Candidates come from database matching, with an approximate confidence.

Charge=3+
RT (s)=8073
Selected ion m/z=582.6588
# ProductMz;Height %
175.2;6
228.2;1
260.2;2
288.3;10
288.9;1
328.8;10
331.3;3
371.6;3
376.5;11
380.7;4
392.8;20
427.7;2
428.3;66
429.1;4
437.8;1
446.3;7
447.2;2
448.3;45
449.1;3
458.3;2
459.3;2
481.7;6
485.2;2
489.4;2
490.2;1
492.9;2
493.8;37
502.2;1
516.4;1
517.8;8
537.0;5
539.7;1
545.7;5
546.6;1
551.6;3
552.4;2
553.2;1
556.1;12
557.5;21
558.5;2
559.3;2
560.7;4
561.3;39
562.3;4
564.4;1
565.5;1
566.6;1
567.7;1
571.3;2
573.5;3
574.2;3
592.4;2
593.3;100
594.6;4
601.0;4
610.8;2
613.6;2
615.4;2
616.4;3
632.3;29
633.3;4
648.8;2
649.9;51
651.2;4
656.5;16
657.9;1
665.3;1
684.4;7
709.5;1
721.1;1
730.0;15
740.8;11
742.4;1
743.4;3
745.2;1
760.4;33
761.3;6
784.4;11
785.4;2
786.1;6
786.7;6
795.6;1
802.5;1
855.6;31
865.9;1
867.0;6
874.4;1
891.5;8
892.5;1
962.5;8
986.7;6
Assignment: (+229.16)-VEVVQAMQALC(+57.02)LR - 0.99
PTMs: a TMT 6/10/11-plex tag on the N-terminus and carbamidomethylation on C11 | Backbone bonds with an ion: 10 of 12 | Protein: Coatomer subunit gamma (PAPYR_2264, A0ABQ8UPY7) | Location: 455-467 | Measured neutral mass: 1744.955 Da | Order not fixed by the main ion series: V1-V3
Peak assignments:
175.2 → y1
288.3 → y2
448.3 → y3
561.3 → y4
632.3 → y5
760.4 → y6
380.7 → y6++
891.5 → y7
446.3 → y7++
962.5 → y8
481.7 → y8++
545.7 → y9++
557.5 → b3
656.5 → b4
328.8 → b4++
784.4 → b5
392.8 → b5++
855.6 → b6
428.3 → b6++
986.7 → b7
493.8 → b7++
593.3 → b9++
649.9 → b10++
730.0 → b11++
449.1 → y3 M+1
558.5 → b3 M+1
562.3 → y4 M+1
633.3 → y5 M+1
761.3 → y6 M+1
785.4 → b5 M+1
892.5 → y7 M+1

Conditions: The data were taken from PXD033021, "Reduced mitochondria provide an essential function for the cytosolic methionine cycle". Organism of origin: Paratrimastix pyriformis. Sample details: material: cells; tmt channels: differential centrifugation subcellular fractions (LOPIT). The protein sample was treated with trypsin for digestion. Spectra were acquired by CID fragmentation; the instrument was Orbitrap Fusion. Fragment tolerance: 0.5 m/z.